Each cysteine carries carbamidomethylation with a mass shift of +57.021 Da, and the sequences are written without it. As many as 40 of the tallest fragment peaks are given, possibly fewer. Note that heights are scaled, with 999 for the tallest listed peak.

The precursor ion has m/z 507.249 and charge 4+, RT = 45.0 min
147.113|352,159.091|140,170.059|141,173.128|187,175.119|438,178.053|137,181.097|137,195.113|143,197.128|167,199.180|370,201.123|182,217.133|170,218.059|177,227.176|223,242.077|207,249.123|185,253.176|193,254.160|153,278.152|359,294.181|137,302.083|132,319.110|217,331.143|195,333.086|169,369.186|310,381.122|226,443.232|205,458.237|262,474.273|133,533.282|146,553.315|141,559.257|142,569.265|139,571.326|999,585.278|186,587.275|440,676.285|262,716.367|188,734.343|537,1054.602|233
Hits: {"LLDCGYFESVRDPPVMK": 0.90}
Formula: C90H140N22O27S2 | Monoisotopic mass: 2024.9700 Da | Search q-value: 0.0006 | Neutral mass: 2024.967 Da | Order taken from the database: D3-G5, Y6-D12, P14-V15
Ion assignments: 571.326 y5 | 199.180 a2 | 278.152 y2 | 147.113 y1 | 369.186 internal RDP | 458.237 internal SVRD | 381.122 internal CGY | 227.176 b2 | 333.086 internal DCG | 559.257 b5 | 294.181 internal PPV | 474.273 y4

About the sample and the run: Sample origin: Xenopus laevis. Experimental condition: material: oocyte lysate, cross-linked, size-exclusion void-volume fractions; time: stage II oocyte. The peptides come from proteins digested with trypsin. MS used: Q Exactive.